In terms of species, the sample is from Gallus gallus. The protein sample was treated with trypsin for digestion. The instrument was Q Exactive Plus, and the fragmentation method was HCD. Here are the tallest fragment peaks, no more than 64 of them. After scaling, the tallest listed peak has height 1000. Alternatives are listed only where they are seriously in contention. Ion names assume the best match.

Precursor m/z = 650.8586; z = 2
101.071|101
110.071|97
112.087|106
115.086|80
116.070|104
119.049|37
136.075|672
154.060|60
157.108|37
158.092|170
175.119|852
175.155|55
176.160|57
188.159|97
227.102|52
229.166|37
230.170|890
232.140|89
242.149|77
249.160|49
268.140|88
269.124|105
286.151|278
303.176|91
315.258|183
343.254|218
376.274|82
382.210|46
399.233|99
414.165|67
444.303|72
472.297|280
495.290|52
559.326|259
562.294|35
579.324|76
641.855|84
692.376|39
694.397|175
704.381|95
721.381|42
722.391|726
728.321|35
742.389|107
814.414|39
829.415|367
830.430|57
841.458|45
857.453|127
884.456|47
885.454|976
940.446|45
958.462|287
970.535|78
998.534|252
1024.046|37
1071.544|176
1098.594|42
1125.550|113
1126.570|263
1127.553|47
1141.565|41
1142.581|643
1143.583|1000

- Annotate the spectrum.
  101.071 [Q immonium]; 112.087 [R-NH3 immonium]; 136.075 [Y immonium]; 157.108 [y1-H2O]; 158.092 [y1-NH3]; 175.119 [y1]; 230.170 [whole tag]; 242.149 [int(IQ)]; 286.151 [y2-NH3]; 303.176 [y2]; 315.258 [a1]; 343.254 [b1]; 399.233 [y3-NH3]; 414.165 [int(SYY)]; 444.303 [a2]; 472.297 [b2]; 559.326 [b3]; 562.294 [y4-NH3]; 579.324 [y4]; 641.855 [precursor-H2O^2+]; 694.397 [a4]; 704.381 [b4-H2O]; 722.391 [b4]; 742.389 [y5]; 829.415 [y6]; 857.453 [a5]; 885.454 [b5]; 940.446 [y7-H2O]; 958.462 [y7]; 998.534 [b6]

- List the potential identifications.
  {"(+229.16)-LESYYIQR": "very high, 99%"}

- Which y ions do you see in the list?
  y1, y2, y4, y5, y6 and y7.

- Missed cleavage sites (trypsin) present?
  No.